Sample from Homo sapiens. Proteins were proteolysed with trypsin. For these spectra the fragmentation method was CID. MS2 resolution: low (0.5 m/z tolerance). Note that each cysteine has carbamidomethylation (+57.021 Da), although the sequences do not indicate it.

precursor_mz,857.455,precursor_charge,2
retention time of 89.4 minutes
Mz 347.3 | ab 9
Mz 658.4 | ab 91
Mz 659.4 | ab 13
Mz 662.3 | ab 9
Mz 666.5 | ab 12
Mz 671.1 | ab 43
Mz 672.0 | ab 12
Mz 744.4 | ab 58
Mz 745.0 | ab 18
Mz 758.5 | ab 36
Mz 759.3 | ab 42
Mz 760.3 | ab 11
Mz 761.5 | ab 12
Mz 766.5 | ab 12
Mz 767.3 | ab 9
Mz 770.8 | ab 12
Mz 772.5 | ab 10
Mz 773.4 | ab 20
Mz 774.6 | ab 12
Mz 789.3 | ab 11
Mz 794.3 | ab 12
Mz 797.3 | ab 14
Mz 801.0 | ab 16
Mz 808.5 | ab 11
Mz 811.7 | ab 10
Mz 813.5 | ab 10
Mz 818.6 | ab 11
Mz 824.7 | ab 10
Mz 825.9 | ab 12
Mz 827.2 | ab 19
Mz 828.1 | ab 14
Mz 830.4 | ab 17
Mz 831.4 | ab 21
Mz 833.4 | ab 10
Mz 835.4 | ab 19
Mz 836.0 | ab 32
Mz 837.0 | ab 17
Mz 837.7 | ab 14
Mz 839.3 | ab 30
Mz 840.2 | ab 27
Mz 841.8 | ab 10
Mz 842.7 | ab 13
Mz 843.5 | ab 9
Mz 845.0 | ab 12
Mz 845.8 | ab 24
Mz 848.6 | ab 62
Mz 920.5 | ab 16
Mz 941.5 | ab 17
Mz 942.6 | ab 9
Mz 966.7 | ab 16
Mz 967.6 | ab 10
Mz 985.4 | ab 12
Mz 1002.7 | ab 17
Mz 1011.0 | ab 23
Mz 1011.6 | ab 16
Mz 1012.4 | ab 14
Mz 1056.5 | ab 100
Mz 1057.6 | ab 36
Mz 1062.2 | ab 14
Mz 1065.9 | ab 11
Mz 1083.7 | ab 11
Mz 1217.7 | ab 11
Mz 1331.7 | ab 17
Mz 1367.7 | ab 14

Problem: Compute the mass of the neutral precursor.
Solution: It comes to 1712.895 Da, via (m/z − 1.00728) × 2.

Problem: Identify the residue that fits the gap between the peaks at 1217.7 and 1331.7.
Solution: Between the peaks lies a gap of 114.0, matching asparagine (N), for which the residue mass is 114.0.

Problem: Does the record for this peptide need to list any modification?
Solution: The answer is no.

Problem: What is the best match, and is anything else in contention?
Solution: IIGVNCHFDPTISLK
Probability: 99%

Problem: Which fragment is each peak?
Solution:
y3 347.3
y6 658.4
y6 isotope 659.4
y11²⁺ 666.5
y13²⁺ 744.4
y7 773.4
y7 isotope 774.6
b7 794.3
y14²⁺ 801.0
prec-H2O²⁺ 848.6
y8 920.5
b8 941.5
b8 isotope 942.6
b9 1056.5
y9 1057.6
y10 1217.7
y11 1331.7
b12 1367.7

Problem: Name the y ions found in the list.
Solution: y3, y6, y7, y8, y9, y10, y11, y13 and y14.